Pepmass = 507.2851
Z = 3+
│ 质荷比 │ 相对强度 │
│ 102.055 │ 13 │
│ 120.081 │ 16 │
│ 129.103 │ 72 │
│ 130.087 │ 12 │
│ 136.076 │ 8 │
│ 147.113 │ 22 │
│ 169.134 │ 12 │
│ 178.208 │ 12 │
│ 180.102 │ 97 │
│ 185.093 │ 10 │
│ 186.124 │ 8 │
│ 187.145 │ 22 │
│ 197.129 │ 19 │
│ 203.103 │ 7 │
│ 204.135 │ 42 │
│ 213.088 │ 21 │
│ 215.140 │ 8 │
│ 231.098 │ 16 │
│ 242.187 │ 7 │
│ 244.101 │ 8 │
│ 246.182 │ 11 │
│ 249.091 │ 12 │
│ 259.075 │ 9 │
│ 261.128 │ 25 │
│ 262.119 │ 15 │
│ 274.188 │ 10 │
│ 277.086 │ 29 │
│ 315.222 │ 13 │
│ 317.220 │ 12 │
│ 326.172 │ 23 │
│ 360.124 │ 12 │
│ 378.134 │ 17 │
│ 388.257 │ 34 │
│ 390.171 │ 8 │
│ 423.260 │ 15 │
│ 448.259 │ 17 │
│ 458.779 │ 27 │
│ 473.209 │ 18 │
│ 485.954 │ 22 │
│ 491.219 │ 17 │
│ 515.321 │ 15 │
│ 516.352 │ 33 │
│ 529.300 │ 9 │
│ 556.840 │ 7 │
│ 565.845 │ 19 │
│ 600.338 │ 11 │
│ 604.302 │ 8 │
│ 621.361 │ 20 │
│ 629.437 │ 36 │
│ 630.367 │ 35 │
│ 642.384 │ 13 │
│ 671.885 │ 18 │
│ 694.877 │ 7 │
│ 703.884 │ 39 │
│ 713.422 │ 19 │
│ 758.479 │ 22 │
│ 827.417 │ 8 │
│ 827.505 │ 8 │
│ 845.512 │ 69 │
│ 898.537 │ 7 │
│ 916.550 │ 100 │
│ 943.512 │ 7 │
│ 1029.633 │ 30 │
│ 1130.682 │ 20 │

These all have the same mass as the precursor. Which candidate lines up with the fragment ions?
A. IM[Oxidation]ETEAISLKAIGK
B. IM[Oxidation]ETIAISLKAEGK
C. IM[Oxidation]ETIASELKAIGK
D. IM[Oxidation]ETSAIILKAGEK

Answer C: IM[Oxidation]ETIASELKAIGK.

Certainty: 99%
Peak labels: y9 (916.550), y1-H2O (129.103), y8 (845.512), y2 (204.135), y13++ (703.884), y6 (629.437), y12++ (630.367), y4 (388.257), y5 (516.352), y10 (1029.633), int M[Oxidation]E (277.086), y9++ (458.779), b2 (261.128), b3-CH4SO (326.172), precursor-CH4SO+++ (485.954), y7 (758.479), int TI-CO (187.145), y1 (147.113), int ET-H2O (213.088), y12-H2O++ (621.361), y11 (1130.682), y11++ (565.845), b2-CH4SO (197.129), b4-H2O (473.209), y13-CH4SO++ (671.885), b4 (491.219), int M[Oxidation]ET (378.134), int ET (231.098), y10++ (515.321), y8++ (423.260), Imm-E (102.055), y6++ (315.222), int M[Oxidation]ET-H2O (360.124), y1-NH3 (130.087), y3 (317.220), int M[Oxidation]E-CO (249.091), int M[Oxidation]E-H2O (259.075), int TI (215.140), b8-CH4SO (827.417), b3 (390.171), b5 (604.302), y2-H2O (186.124), y8-H2O (827.505), y13-H2O++ (694.877), int LK (242.187), y9-H2O (898.537), int ET-CO (203.103), y11-H2O++ (556.840)